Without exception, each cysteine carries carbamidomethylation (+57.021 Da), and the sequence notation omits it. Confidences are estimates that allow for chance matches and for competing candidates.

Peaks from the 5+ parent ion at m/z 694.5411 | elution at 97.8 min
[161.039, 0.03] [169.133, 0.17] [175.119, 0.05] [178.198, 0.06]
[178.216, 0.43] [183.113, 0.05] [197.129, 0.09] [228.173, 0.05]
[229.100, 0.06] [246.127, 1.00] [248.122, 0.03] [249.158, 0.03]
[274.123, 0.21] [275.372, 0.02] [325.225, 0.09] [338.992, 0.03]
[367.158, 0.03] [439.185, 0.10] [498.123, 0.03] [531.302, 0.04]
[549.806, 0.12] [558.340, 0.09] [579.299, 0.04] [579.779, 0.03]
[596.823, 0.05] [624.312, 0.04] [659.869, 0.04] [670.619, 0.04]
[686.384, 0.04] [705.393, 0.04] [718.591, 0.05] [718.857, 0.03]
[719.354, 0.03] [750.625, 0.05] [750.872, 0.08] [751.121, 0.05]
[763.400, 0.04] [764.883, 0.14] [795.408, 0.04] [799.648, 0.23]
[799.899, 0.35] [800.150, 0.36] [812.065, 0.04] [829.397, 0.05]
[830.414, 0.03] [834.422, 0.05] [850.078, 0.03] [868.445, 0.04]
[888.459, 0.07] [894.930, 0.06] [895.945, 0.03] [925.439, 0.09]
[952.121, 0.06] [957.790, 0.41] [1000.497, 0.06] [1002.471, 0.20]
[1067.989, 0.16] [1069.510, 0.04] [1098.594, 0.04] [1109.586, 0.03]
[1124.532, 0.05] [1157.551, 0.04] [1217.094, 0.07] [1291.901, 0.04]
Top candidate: CLPVKPPEN(deam)GKIMSGAMEPDREYYFGQVVR (85%)
Modifications: deamidation on N9; Elemental formula: C153H238N40O46S3; Theoretical neutral mass: 3467.6676 Da; Error: +0.4 ppm; Cleavages seen: 14 of 29; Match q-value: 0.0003; Measured neutral mass: 3467.669 Da; Stretches of unproven order: C1-L2, P3-V4, P7-E8, G10-K11, S14-A16, P19-F25, G26-V29
Peak assignments: int. PV-CO = 169.13 | y1 = 175.12 | int. PV = 197.13 | int. VK = 228.17 | a2 = 246.13 | b2 = 274.12 | int. PVK = 325.23 | int. PPEN(deam) = 439.19 | y5 = 558.34 | y12++ = 764.88 | y13++ = 829.40 | y22+++ = 850.08 | y14++ = 894.93 | y24+++ = 925.44 | y25+++ = 957.79 | y26+++ = 1000.50 | y17++ = 1002.47 | y18++ = 1067.99 | y19++ = 1124.53 | y21++ = 1217.09

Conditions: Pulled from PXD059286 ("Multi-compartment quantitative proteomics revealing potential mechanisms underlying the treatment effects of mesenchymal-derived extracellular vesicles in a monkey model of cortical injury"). Taxonomy: Macaca mulatta. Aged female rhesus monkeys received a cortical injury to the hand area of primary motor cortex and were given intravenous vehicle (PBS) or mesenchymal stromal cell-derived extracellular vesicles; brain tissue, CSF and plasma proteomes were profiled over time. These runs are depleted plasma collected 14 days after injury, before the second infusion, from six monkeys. Sample conditions: material: depleted plasma; health: cortical injury of primary motor cortex; time: 14 days after injury (before second infusion). Digestion of the proteins employed trypsin. Peptides were fragmented with HCD and the spectra were recorded on Orbitrap Fusion Lumos.